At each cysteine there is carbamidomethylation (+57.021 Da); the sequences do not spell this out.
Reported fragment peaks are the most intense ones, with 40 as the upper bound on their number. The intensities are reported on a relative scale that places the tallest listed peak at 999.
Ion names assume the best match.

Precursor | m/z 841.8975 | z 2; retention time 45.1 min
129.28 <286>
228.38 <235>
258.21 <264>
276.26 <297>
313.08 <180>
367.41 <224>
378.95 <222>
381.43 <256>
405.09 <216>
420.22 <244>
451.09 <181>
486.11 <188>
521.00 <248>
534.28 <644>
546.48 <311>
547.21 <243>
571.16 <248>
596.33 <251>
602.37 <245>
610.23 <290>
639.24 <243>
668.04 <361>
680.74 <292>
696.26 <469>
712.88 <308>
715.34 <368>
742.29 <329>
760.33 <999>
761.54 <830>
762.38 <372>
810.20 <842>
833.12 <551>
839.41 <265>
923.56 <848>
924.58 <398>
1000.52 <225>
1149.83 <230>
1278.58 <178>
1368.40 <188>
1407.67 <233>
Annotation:
y6: 760.33
b8: 923.56
b7: 810.20
y4: 534.28
prec-H2O++: 833.12
b8 isotope: 924.58
y2: 276.26
b5: 610.23
y1-H2O: 129.28
y2-H2O: 258.21
b12: 1407.67
b3: 367.41
y3: 405.09
b11: 1278.58
Interpretation: [Gln->pyro-Glu]-QRVENAELPEEEEK
Certainty: 99%
Explained intensity: 45%; Bond coverage: 7 of 13; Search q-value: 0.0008; Source protein: 26S proteasome non-ATPase regulatory subunit 1 (psmd1, F1QK93); Residues: 111-124; Taxon: Danio rerio; Observed mass: 1681.780 Da; Order taken from the database: Q1-V3, E4-N5, A6-E7, P9-E10, E13-K14

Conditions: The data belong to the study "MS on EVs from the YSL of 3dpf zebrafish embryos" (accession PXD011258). The sample was sourced from Danio rerio. Experimental condition: material: extracellular vesicles. Digestion protease: trypsin. Instrument and fragmentation method: LTQ Orbitrap, HCD. Expect fragment mass errors of up to 0.5 m/z.